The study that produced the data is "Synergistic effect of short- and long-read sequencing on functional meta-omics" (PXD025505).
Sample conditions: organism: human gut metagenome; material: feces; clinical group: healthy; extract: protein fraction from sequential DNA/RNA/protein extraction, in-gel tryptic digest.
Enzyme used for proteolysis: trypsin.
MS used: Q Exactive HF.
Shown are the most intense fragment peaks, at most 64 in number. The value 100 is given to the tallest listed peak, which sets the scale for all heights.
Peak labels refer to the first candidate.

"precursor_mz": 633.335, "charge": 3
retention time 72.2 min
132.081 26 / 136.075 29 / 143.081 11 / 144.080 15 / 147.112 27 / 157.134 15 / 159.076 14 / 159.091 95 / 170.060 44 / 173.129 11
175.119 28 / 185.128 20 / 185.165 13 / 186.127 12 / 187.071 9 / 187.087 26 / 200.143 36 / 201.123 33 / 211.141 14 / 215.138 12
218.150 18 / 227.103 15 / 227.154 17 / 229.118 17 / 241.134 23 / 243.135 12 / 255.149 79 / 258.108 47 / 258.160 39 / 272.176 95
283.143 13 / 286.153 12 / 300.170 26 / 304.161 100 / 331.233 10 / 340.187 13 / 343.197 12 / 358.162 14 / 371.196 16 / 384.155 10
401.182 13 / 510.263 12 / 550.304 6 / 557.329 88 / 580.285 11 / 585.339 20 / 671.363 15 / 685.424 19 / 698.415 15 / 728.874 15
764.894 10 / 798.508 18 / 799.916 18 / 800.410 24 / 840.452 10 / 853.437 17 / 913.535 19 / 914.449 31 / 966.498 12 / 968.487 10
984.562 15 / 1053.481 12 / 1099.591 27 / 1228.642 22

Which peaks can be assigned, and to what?
159.091 Imm-W; 272.176 a2; 557.329 y5; 258.108 int. AAD; 201.123 y2-NH3; 1099.591 y10; 147.112 y1; 300.170 b2; 800.410 y15(2+) M+1; 1228.642 y11; 685.424 y6; 913.535 y8; 799.916 y15(2+); 798.508 y7; 218.150 y2; 671.363 y12(2+); 984.562 y9; 728.874 y13(2+); 358.162 int. DLE; 340.187 int. PEL; 331.233 y3; 550.304 y10(2+)

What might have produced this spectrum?
WLAADLEDADLKPELAK
Confidence: 99%
Not ruled out: none

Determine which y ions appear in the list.
y1, y2, y3, y5, y6, y7, y8, y9, y10, y11, y12, y13 and y15.